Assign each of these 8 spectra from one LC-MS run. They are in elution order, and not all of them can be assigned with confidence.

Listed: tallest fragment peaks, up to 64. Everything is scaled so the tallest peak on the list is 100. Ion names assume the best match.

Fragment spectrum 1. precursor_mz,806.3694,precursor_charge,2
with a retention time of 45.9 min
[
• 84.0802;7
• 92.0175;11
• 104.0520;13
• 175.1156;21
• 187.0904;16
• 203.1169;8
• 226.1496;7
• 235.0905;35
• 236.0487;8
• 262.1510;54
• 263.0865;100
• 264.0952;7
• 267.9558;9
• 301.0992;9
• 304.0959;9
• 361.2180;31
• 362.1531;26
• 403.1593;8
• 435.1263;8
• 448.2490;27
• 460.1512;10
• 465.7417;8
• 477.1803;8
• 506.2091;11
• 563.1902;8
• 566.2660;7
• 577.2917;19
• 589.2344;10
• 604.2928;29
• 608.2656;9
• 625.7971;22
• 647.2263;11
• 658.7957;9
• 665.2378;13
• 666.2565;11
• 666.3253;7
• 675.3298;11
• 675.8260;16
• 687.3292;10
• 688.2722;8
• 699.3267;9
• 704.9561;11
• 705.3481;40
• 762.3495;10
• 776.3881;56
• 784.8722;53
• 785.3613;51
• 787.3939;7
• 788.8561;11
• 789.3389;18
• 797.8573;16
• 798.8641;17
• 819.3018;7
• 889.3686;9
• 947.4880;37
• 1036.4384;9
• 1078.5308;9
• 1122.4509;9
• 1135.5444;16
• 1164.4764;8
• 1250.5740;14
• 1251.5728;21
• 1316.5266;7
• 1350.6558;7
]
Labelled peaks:
m/z 104.05: imm. M
m/z 175.12: y1
m/z 235.09: a2
m/z 262.15: y2
m/z 263.09: b2
m/z 361.22: y3
m/z 362.15: b3
m/z 403.16: int(MVDG)
m/z 448.25: y4
m/z 477.18: b4
m/z 625.80: y11++
m/z 666.33: y12-H2O++
m/z 675.33: y12++
m/z 675.83: y12++ isotope
m/z 687.33: y6-NH3
m/z 797.86: parent-NH3++
m/z 1036.44: b9
m/z 1078.53: y9
m/z 1135.54: y10
m/z 1164.48: b10
m/z 1250.57: y11
m/z 1251.57: y11 isotope
Shortlist: {"MMVDGM[Oxidation]K[Formyl]AQQSVSR": "doubtful", "MMVDGM[Oxidation]KAQQS[Formyl]VSR": "doubtful"}
Same sequence; the site is what is uncertain.

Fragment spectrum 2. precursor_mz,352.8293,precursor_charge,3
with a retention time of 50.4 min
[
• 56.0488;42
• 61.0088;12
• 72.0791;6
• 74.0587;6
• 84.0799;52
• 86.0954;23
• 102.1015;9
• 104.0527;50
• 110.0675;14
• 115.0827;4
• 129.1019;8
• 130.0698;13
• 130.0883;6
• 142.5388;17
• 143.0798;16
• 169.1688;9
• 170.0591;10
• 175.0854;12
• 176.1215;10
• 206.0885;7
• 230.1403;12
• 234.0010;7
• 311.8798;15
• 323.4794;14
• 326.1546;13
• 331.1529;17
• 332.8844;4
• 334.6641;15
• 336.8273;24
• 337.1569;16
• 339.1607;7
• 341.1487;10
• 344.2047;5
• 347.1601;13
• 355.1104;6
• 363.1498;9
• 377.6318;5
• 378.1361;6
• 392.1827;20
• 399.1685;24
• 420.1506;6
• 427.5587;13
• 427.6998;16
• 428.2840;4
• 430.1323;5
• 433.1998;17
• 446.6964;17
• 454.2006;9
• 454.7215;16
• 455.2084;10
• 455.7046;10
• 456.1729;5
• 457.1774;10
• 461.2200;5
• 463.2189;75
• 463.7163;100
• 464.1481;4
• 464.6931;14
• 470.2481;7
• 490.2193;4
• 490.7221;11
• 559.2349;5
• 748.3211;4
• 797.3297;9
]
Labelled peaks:
m/z 72.08: imm. V
m/z 74.06: y1++
m/z 84.08: imm. K-NH3
m/z 86.10: imm. L/I
m/z 104.05: imm. M
m/z 129.10: y1-H2O
m/z 130.09: y1-NH3
m/z 326.15: y6-NH3++
m/z 334.66: y6++
m/z 392.18: y7++
m/z 427.70: y8++
m/z 456.17: y4
m/z 463.22: y9++
Shortlist: {"MAADVLDVGK, carrying a calcium ion in place of two protons (+37.947 Da) at an undetermined site": "fairly confident"}

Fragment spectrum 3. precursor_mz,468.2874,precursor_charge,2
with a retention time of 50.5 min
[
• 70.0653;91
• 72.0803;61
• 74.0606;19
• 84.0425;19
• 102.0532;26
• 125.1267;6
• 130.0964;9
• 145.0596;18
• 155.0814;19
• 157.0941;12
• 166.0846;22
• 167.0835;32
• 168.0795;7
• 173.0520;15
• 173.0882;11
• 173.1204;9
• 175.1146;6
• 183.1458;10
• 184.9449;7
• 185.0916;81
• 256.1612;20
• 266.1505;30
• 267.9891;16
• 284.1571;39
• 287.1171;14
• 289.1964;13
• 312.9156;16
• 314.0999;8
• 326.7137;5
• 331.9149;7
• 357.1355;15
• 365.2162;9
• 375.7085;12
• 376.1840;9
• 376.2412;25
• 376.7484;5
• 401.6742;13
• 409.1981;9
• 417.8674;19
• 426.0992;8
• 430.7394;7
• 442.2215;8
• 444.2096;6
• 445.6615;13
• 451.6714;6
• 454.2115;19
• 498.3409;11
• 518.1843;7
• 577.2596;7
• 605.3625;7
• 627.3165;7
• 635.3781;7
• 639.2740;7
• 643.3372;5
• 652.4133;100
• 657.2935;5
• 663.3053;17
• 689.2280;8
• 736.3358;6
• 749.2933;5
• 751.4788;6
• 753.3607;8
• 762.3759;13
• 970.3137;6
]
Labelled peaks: none
Shortlist: unidentified

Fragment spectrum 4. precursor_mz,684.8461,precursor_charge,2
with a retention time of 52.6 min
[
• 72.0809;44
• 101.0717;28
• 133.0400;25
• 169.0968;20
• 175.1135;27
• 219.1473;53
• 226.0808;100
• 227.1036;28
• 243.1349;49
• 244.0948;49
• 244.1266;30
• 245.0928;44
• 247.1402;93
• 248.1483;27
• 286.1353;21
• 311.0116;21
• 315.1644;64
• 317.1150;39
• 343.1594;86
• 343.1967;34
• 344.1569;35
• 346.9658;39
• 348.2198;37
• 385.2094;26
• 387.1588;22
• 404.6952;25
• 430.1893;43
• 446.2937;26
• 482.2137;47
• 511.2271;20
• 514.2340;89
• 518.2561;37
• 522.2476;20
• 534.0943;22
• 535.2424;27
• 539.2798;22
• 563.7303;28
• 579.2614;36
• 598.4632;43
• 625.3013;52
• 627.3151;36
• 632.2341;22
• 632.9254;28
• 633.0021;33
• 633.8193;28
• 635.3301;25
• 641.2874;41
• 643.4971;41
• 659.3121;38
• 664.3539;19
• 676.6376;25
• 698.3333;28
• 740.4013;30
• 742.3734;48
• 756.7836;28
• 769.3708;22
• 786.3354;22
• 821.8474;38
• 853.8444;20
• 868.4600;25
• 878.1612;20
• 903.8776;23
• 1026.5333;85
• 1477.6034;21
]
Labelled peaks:
m/z 72.08: imm. V
m/z 101.07: imm. Q
m/z 226.08: b3-H2O
m/z 244.09: b3
m/z 244.13: int(SGV)
m/z 315.16: a4
m/z 343.16: b4
m/z 430.19: b5
m/z 514.23: y4
m/z 627.32: y5
m/z 635.33: y12++
m/z 740.40: y6
m/z 742.37: b8
m/z 868.46: y7
m/z 1026.53: y9
Shortlist: {"[Formyl]-ASGVSAQLLSHDR": "fairly confident"}
Modifications: formylation on the N-terminus
Monoisotopic mass: 1367.6793 Da

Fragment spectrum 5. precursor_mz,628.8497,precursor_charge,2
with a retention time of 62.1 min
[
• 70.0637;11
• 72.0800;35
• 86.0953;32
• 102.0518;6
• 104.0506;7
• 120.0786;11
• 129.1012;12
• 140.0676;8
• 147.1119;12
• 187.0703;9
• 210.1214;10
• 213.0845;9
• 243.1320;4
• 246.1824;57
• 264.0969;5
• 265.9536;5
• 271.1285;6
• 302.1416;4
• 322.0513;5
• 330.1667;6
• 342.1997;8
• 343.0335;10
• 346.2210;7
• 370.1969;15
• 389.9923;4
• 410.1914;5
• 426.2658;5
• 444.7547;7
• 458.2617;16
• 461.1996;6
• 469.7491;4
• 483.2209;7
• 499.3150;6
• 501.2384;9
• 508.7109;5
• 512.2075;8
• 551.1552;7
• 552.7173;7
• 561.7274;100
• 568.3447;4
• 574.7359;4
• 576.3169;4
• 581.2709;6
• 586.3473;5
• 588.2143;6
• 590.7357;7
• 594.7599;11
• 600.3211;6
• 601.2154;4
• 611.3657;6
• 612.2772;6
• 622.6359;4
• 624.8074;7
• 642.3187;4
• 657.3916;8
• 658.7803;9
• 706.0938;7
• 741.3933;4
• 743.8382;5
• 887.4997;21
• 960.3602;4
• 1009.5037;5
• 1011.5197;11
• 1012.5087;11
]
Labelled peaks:
m/z 70.06: imm. P
m/z 72.08: imm. V
m/z 86.10: imm. L/I
m/z 104.05: imm. M
m/z 129.10: y1-H2O
m/z 147.11: y1
m/z 213.08: int(PD)
m/z 243.13: a2
m/z 246.18: y2
m/z 271.13: b2
m/z 342.20: a3
m/z 370.20: b3
m/z 458.26: y4
m/z 483.22: b4-H2O
m/z 501.24: b4
m/z 568.34: y5-H2O
m/z 586.35: y5
m/z 657.39: y6
m/z 887.50: y8
m/z 1011.52: b9
Shortlist: {"[Formyl]-ELVMVAKPDVK": "fairly confident"}
Modifications: formylation on the N-terminus
Monoisotopic mass: 1255.6846 Da

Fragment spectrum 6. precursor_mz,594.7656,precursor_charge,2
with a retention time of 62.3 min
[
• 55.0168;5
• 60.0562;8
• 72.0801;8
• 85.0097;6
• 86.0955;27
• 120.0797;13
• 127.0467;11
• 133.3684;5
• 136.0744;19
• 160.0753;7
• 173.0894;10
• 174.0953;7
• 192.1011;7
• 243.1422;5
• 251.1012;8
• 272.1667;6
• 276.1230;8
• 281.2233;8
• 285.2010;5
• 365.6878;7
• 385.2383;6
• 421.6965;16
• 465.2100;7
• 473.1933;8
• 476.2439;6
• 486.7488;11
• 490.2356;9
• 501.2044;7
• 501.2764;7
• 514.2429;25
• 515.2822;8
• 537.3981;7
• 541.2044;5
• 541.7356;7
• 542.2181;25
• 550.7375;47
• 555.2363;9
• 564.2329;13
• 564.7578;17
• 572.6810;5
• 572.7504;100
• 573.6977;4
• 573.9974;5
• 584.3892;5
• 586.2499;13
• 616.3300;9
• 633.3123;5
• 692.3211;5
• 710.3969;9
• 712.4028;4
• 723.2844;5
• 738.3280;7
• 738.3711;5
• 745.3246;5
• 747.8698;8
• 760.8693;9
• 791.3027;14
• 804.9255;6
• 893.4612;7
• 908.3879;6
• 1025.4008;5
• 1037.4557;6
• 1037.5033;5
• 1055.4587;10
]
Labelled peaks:
m/z 1055.46: y9-NH3
Shortlist: {"DPDEREAAER selected as M+1": "tentative"}

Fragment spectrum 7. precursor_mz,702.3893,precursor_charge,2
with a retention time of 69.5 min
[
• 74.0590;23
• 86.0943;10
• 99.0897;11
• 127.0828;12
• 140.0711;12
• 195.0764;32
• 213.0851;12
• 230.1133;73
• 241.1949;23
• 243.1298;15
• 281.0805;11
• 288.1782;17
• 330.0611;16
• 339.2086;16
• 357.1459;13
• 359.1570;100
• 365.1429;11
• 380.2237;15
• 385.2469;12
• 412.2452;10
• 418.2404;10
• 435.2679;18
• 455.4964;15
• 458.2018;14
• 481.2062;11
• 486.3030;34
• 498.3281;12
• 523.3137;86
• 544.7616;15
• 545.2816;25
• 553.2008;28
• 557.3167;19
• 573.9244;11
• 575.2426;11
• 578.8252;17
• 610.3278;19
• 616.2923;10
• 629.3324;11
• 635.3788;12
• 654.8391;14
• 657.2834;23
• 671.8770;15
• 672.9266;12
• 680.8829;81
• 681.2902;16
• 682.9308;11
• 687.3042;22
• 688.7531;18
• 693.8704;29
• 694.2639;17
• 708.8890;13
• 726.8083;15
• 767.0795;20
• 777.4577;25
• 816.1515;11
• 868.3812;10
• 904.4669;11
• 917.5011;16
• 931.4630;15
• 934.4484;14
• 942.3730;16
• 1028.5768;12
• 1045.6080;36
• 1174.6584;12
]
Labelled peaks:
m/z 74.06: a1
m/z 86.09: imm. L/I
m/z 213.09: b2-NH3
m/z 230.11: b2
m/z 359.16: b3
m/z 380.22: y7-H2O++
m/z 418.24: y3-NH3
m/z 435.27: y3
m/z 523.31: y9++
m/z 578.83: y10-H2O++
m/z 635.38: y5
m/z 693.87: parent-NH3++
m/z 777.46: y7
m/z 1028.58: y9-NH3
m/z 1045.61: y9
m/z 1174.66: y10
Shortlist: {"TQEPK[Carbamyl]AASLIFR": "tentative"}

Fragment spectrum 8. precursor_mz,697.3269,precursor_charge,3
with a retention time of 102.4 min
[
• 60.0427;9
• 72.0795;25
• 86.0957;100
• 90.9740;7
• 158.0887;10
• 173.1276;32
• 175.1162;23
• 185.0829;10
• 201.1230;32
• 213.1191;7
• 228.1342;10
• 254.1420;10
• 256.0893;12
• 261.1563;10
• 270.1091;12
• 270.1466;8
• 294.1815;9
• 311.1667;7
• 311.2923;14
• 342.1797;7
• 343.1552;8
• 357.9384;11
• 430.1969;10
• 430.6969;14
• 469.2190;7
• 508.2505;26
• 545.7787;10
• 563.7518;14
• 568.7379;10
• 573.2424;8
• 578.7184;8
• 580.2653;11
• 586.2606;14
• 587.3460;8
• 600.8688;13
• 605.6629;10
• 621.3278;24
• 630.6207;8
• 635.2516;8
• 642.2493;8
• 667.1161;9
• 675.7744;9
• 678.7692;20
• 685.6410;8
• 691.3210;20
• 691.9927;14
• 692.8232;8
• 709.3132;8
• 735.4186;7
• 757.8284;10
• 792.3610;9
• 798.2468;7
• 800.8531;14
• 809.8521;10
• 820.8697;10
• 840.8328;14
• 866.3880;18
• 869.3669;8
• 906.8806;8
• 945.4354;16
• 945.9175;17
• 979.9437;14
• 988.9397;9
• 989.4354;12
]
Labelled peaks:
m/z 86.10: imm. L/I
m/z 173.13: a2
m/z 175.12: y1
m/z 201.12: b2
m/z 270.15: b3-H2O
m/z 311.17: y5++
m/z 508.25: y4
m/z 621.33: y5
m/z 630.62: y17+++
m/z 691.32: parent-H2O+++
m/z 757.83: y13-NH3++
m/z 800.85: y14-H2O++
m/z 809.85: y14++
m/z 866.39: y15++
m/z 945.44: y17++
m/z 979.94: y18-H2O++
m/z 988.94: y18++
m/z 989.44: y18++ isotope
Shortlist: {"LSSALSDLEEADSLIGFER, carrying a calcium ion in place of two protons (+37.947 Da) at an undetermined site": "tentative"}

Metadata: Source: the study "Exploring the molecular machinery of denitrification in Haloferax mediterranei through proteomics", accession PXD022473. The specimen is from Haloferax mediterranei ATCC 33500. Sample conditions: strain: R-4 (ATCC 33500); material: membrane fraction (detergent micelles); genotype: wild type; treatment: anaerobic with 50 mM nitrate (denitrifying); time: 6 days anaerobic incubation; medium: 20% salt water with 0.5% yeast extract; extract: Triton X-100 solubilised membrane proteins; method: reversed-phase peptide LC, positive ESI QTOF, Auto MS/MS. Proteins were digested with trypsin. Fragmentation: CID.